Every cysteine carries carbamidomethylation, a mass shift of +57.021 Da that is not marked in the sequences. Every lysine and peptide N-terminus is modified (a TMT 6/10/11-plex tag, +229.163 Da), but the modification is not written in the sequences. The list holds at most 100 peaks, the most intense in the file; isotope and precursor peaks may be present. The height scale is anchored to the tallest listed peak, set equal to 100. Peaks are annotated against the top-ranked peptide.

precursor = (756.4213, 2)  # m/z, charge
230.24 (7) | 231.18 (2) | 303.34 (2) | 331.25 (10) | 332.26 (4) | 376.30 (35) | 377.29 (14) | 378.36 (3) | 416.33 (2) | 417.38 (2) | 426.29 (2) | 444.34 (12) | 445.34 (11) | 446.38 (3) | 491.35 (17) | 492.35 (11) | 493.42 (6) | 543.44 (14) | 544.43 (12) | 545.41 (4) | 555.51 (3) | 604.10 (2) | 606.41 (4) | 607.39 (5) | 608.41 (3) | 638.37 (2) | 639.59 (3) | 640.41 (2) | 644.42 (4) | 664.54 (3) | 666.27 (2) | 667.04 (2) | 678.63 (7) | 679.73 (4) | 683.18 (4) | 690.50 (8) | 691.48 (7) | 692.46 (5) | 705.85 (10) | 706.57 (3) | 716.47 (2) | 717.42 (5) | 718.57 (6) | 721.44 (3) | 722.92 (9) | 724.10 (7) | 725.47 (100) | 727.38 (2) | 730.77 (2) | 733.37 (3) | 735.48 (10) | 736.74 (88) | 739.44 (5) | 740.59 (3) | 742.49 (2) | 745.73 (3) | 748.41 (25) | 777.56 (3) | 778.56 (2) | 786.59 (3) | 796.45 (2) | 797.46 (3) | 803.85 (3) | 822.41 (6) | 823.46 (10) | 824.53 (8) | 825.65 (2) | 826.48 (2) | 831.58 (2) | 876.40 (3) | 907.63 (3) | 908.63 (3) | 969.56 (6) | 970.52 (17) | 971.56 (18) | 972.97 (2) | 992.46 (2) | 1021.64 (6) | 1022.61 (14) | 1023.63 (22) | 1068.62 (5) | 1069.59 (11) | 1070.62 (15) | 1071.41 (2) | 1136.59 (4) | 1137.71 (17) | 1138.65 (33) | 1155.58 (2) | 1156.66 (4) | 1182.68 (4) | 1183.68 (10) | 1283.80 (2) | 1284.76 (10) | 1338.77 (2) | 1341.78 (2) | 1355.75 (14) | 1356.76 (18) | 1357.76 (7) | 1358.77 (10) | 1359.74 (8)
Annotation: 303.34 -> a1, 331.25 -> b1, 376.30 -> y1, 416.33 -> a2, 426.29 -> b2-H2O, 444.34 -> b2, 491.35 -> y2, 543.44 -> b3, 606.41 -> y3, 690.50 -> b4, 717.42 -> y4-H2O, 735.48 -> y4, 777.56 -> b5, 822.41 -> y5, 969.56 -> y6, 1021.64 -> b7, 1068.62 -> y7, 1136.59 -> b8
Proposed peptide: TIVFSEDDK, 90%
Formula: C62[13C]8H112N12[15N]2O22 | Error: -0.3 ppm | Share of listed intensity explained: 18% | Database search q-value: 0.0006 | Protein match: Outer kinetochore KNL1 complex subunit KNL1 (KNL1, Q8NG31) | Protein positions: 887-895 | Species: Homo sapiens | Precursor neutral mass: 1510.828 Da | Residues the ladder does not order: none

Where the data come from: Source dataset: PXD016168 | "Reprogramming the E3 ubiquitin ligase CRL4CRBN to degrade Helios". The sample was obtained from Homo sapiens. Conditions of this sample: run type: fraction series; strain: Jurkat; material: cells; health: T-cell acute lymphoblastic leukemia cell line; time: 4 hours; tmt channels: vehicle (DMSO) x3, ALV1 1 µM, ALV2 1 µM; fraction: 23. The digestion used trypsin. Spectra were recorded on Orbitrap Fusion Lumos using CID fragmentation. The fragment scans are low resolution (about ±0.5 m/z).